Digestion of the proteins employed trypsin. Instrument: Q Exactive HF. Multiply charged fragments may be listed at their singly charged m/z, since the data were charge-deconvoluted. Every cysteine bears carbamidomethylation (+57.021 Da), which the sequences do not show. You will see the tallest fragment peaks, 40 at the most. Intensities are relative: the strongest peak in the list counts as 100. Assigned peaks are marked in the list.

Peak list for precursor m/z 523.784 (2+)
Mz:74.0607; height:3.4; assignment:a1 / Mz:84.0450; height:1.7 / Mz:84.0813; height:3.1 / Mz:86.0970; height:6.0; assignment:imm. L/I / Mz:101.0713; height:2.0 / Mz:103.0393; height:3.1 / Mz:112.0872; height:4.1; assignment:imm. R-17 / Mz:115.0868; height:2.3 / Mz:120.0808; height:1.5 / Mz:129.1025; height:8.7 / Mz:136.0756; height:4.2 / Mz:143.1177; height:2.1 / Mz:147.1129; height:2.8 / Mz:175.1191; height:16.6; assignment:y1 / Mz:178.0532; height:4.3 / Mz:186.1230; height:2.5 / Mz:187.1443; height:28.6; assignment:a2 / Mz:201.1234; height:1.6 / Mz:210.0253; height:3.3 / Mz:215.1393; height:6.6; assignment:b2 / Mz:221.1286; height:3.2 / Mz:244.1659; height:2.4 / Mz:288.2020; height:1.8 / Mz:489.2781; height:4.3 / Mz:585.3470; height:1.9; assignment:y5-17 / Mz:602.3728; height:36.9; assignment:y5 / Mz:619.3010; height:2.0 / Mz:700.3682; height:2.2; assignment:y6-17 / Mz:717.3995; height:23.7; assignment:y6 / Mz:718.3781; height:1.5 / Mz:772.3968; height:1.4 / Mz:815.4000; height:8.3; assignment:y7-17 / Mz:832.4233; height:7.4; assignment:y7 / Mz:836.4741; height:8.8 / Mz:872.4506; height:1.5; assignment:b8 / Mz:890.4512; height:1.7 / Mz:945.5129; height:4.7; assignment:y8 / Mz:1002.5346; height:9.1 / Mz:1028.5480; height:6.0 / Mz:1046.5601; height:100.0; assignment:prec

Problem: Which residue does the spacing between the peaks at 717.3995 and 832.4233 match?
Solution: Gap: 115.0238 | Match: aspartate (D) | Residue mass: 115.0269

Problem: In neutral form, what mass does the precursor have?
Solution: 1045.553 Da, obtained as 2 × (m/z − 1.00728).

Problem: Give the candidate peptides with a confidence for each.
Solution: TLDDSAIRR (0.99)